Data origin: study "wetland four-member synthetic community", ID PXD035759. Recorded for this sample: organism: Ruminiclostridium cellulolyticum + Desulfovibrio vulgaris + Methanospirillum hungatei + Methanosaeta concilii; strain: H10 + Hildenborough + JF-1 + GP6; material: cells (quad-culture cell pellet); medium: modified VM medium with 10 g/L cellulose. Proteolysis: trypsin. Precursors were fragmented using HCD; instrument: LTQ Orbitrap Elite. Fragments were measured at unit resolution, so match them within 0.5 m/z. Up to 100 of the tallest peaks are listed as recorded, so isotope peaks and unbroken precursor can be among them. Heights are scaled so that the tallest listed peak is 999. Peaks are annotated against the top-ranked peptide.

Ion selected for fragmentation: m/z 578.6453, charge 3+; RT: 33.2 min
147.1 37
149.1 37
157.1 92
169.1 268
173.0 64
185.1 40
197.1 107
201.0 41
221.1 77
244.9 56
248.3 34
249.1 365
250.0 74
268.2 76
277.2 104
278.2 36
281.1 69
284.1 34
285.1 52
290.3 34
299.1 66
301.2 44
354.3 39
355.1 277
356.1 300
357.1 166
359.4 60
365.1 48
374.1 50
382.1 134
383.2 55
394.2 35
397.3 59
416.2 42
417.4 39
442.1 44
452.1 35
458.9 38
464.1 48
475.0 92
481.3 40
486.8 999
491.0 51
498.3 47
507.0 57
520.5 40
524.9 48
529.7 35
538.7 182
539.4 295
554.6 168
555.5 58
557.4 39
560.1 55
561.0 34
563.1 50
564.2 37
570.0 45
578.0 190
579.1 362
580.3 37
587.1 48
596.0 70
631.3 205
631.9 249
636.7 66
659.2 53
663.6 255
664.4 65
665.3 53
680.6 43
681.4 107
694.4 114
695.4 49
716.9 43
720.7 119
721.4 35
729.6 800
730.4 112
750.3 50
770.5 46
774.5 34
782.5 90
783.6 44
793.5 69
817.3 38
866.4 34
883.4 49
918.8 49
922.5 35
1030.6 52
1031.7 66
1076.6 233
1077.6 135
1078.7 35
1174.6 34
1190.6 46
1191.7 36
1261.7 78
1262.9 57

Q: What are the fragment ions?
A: 416.2 y3, 694.4 y5, 793.5 y6, 922.5 y7, 1076.6 y9, 538.7 y9^2, 1190.6 y10, 596.0 y10^2, 1261.7 y11, 631.3 y11^2, 729.6 y13^2, 486.8 y13^3, 277.2 b2, 374.1 b3, 157.1 y1-H2O, 356.1 b3-H2O, 249.1 a2, 695.4 y5+i, 1077.6 y9+i, 1191.7 y10+i, 1262.9 y11+i

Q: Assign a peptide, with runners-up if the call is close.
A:
#1 YLPVANPGEVDYIKR: 99%

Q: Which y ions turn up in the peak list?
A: y3, y5, y6, y7, y9, y10, y11 and y13.

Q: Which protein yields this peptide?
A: Signal peptidase I (Ccel_0715, B8I7T7, Ruminiclostridium cellulolyticum), residues 123 to 137.